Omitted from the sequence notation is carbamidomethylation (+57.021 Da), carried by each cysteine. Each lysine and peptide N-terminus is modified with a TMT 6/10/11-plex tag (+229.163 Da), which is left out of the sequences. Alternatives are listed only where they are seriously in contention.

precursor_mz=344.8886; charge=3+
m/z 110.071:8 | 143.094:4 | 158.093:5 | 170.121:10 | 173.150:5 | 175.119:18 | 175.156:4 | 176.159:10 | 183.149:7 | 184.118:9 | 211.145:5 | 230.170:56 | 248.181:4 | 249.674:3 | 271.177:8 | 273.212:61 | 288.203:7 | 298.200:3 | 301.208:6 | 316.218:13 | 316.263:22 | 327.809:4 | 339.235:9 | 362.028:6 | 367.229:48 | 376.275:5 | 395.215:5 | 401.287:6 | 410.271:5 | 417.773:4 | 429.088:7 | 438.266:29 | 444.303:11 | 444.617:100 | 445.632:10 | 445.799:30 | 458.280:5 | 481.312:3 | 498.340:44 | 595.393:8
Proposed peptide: HAPPLLR (0.99)
Modifications: only the fixed ones | Elemental formula: C45[13C]4H82N13[15N]O10 | Precursor error: -0.3 ppm | Matched intensity: 45% | Bonds covered: 6 of 6 | Precursor neutral mass: 1031.644 Da
Explained peaks: [(230.170, "intact tag"), (367.229, "b1"), (498.340, "y4"), (438.266, "b2"), (175.119, "y1"), (184.118, "b1^2"), (339.235, "a1"), (110.071, "imm. H"), (595.393, "y5"), (271.177, "y2-NH3"), (288.203, "y2"), (401.287, "y3"), (158.093, "y1-NH3"), (410.271, "a2"), (298.200, "y5^2"), (481.312, "y4-NH3"), (249.674, "y4^2")]

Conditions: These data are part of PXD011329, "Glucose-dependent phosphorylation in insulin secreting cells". Organism of origin: Rattus norvegicus. Sample details: strain: INS-1E; material: cell lysate; medium: Krebs-Ringer bicarbonate HEPES buffer; multiplexed conditions: high glucose 16.7 mM and low glucose 2.5 mM at 5, 30 and 60 min. Protein digestion was performed with trypsin. Acquired on LTQ Orbitrap Elite.